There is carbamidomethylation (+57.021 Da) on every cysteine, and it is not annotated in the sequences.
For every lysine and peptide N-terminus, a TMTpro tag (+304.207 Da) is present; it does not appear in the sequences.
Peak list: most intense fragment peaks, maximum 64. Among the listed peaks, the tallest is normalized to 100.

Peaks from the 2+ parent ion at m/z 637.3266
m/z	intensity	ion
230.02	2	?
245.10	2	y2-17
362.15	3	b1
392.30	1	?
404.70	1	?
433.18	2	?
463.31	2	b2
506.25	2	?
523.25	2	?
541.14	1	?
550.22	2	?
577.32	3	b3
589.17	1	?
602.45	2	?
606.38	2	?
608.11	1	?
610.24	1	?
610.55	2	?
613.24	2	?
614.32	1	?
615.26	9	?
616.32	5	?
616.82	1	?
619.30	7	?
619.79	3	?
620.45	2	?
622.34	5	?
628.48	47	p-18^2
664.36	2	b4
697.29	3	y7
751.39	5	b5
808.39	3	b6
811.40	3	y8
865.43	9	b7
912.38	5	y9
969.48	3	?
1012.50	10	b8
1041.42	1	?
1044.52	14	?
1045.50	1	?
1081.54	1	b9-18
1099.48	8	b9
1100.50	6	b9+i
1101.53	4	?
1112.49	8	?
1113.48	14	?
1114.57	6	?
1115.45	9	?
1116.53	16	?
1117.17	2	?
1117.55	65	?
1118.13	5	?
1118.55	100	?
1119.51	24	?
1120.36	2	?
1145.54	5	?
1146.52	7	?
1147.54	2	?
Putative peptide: GTNSSGGFSR
Reliability: near certain
Competing matches: none
Monoisotopic mass: 1272.6383 Da | Mass error: +0.3 ppm | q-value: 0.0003 | Protein: Alpha-1,2-mannosidase (KY5_6162c, A0A291QH95) | Residues: 398-407 | Neutral mass: 1272.639 Da | Order not shown by the fragments: none

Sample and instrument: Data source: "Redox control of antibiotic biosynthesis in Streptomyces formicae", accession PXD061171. Sampled organism(s): Streptomyces formicae. Recorded for this sample: material: whole-cell biomass; medium: SFM agar; time: 5 days growth. Cleavage enzyme: trypsin. Instrument = Orbitrap Eclipse; fragmentation = CID. Expect fragment mass errors of up to 0.5 m/z.